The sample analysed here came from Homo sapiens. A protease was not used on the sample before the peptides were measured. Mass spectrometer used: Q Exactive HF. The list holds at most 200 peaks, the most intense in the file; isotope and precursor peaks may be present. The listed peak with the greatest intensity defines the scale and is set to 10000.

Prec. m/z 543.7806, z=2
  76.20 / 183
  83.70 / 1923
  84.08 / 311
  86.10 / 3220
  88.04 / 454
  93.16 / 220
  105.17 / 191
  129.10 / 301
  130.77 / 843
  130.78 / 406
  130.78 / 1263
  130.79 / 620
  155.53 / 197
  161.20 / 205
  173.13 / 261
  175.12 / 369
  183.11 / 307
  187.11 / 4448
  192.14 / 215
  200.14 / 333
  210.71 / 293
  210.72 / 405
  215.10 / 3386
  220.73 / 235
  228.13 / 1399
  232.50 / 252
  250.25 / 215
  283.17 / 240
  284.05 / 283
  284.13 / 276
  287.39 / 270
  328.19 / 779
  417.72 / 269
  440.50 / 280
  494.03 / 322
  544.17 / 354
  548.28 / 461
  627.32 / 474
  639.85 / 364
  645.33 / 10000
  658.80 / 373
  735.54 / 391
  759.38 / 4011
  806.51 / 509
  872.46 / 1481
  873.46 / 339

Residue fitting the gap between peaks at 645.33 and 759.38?
Spacing 114.05 -> asparagine (N), residue mass 114.04.

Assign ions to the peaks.
175.12	y1
548.28	y5
645.33	y6
759.38	y7
872.46	y8
215.10	b2
328.19	b3
627.32	y6-H2O
88.04	a1
187.11	a2
200.14	int LN-CO
228.13	int LN
86.10	L/I immonium
873.46	y8+i

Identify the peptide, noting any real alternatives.
- DVLNPSGTQR | near certain

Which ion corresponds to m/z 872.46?
Peak at m/z 872.46, assigned y8: the last 8 residues (LNPSGTQR), charge 1+.

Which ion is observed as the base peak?
m/z: 645.33 | Ion: y6 | Description: the last 6 residues (PSGTQR), charge 1+